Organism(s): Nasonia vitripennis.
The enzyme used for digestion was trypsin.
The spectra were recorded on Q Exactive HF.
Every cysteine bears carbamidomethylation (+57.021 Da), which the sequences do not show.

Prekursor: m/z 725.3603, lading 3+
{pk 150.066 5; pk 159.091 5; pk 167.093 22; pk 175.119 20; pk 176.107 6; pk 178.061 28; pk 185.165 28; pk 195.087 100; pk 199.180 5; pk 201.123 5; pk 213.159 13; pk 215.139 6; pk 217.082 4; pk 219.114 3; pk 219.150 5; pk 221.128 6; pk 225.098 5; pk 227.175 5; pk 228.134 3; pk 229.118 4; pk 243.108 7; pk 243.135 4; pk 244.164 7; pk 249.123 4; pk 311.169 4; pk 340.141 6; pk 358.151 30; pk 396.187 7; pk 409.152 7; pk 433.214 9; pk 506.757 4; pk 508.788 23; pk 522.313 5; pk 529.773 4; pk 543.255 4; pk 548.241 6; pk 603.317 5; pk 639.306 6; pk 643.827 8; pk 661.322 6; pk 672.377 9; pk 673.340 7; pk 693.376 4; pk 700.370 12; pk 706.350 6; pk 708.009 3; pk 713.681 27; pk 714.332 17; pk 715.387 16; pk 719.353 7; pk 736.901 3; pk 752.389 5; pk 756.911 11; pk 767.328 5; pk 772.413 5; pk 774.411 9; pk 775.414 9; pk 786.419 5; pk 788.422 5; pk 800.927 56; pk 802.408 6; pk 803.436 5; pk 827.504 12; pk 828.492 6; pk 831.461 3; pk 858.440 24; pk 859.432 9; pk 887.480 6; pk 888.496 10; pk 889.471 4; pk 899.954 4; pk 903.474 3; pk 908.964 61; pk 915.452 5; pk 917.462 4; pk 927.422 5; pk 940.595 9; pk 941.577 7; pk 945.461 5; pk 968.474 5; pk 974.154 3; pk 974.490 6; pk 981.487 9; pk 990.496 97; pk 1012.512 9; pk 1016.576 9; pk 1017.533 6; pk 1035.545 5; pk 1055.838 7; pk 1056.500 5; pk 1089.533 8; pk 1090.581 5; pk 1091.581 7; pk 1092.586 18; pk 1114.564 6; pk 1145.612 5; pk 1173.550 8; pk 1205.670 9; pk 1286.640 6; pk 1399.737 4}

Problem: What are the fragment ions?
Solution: a2 (167.09), y1 (175.12), internal-LV-CO (185.17), b2 (195.09), internal-EV-CO (201.12), internal-LV (213.16), internal-EL-CO (215.14), internal-TD (217.08), internal-EV (229.12), internal-EL (243.14), b3-H2O (340.14), b3 (358.15), y8^2+ (508.79), y11^2+ (672.38), y18^3+ (706.35), precursor-H2O^3+ (719.35), y12^2+ (736.90), y13^2+ (772.41), y14^2+ (800.93), y15^2+ (858.44), y16-H2O^2+ (899.95), y16^2+ (908.96), y17-H2O^2+ (981.49), y17^2+ (990.50), y8 (1016.58), y9-NH3 (1114.56)

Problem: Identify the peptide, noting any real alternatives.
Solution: GHYTDGAELVDNVMEVIRR, near certain, 99%